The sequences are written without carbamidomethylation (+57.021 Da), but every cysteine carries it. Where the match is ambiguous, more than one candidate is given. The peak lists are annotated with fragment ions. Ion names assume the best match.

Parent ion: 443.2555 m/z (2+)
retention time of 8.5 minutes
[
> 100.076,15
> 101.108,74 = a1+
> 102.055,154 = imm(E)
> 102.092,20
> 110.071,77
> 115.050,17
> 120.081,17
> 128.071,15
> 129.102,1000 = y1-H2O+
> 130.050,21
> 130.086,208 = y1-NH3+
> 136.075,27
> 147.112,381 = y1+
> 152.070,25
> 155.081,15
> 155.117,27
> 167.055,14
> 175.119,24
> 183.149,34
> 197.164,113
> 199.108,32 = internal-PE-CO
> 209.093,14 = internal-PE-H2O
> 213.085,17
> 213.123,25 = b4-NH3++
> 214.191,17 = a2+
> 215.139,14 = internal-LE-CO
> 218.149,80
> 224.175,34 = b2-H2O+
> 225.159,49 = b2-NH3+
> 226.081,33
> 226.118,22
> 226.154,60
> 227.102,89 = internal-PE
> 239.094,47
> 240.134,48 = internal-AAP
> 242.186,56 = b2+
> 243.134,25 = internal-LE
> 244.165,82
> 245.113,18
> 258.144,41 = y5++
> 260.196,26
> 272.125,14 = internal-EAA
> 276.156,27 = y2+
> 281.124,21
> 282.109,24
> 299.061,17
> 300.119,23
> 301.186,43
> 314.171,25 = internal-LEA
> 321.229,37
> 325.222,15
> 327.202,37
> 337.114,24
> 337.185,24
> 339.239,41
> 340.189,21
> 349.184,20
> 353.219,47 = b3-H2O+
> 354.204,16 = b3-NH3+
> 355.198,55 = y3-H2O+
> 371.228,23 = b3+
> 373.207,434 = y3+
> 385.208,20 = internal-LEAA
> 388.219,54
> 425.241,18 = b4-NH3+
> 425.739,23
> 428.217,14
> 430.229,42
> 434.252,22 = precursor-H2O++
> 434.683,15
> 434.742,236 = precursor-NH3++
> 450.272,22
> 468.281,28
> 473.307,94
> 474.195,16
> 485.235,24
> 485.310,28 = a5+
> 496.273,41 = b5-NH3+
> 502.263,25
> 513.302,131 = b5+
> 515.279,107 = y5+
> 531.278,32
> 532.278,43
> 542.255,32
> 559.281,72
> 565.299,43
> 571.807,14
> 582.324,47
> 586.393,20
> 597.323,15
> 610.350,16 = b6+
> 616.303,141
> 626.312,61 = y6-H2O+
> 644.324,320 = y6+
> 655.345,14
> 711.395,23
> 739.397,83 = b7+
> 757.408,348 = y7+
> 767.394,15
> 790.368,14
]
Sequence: KLEAAPEK
ID confidence: 99%
PTMs: none; Elemental formula: C39H68N10O13; Cleavages seen: 6 of 7; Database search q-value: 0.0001; Protein: LysM domain-containing protein (AXG93_4448s1050, A0A176VD03); Residues: 416-423; Measured neutral mass: 884.496 Da
Probably co-isolated: KPIENEGGNSGPK (3+), giving b2+ 226.154, y2+ 244.165, y3+ 301.186, b3+ 339.239, y4+ 388.219, b4+ 468.281, y5+ 502.263, y6+ 559.281, b5+ 582.324, y7+ 616.303

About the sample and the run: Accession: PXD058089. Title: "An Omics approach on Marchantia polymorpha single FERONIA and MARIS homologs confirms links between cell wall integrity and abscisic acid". Organism(s): Marchantia polymorpha. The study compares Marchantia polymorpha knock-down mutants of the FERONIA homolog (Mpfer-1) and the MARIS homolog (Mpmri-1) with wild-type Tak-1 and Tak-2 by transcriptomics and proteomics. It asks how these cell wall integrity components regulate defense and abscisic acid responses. Recorded for this sample: run type: fraction series; material: thallus with rhizoids; pooled conditions: Tak-1, Tak-2, Mpfer-1, Mpmri-1; extract: strong cation exchange fractionation; fraction: SCX fraction 7. Enzyme: trypsin. Measured on Q Exactive Plus (HCD).